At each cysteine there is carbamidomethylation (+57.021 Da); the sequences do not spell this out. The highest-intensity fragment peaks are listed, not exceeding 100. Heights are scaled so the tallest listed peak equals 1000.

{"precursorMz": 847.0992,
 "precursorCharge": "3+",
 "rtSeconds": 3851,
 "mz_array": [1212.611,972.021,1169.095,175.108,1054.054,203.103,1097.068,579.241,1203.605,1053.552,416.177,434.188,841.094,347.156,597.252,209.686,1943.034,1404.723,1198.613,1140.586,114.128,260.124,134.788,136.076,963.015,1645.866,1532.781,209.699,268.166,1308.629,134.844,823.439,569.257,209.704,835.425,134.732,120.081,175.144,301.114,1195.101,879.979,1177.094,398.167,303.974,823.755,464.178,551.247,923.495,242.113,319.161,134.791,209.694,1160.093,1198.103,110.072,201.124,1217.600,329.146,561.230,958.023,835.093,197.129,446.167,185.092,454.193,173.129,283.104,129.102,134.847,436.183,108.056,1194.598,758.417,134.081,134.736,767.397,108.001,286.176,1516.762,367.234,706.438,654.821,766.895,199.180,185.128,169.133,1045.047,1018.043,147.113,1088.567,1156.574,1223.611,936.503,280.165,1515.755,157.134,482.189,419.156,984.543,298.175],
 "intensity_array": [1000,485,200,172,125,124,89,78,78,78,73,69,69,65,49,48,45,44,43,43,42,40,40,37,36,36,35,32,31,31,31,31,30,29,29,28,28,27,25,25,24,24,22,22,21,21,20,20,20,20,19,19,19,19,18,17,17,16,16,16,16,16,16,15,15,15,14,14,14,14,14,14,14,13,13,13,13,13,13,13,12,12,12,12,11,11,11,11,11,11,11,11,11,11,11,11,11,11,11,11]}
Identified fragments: y(1) 147.113, y(23) 2+ 1097.068, y(24) 2+ 1140.586, y(25) 2+ 1169.095, b(2) 203.103, b(3) 260.124, b(4) 347.156, y(1)-H2O 129.102, y(14)-H2O 1308.629, y(25)-H2O 2+ 1160.093, b(2)-H2O 185.092, b(3)-H2O 242.113, b(4)-H2O 329.146, a(2) 175.108, a(4) 319.161, parent-H2O 3+ 841.094, immonium H 110.072
Interpretation: TTGSAVDIRAGAISASGPELEGAGHSK
Probability correct: 60%
Observed mass: 2538.276 Da

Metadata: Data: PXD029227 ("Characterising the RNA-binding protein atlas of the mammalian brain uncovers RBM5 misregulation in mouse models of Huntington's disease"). Source species: Mus musculus. The sample: material: brain hemisphere dissociated cells; genotype: wild type (R6/2 littermate); treatment: not cross-linked; extract: oligo(dT) pull-down of RNA-bound peptides; method: Q Exactive HF, C18 nanoLC, DDA. The proteins underwent trypsin digestion. The method of fragmentation was HCD.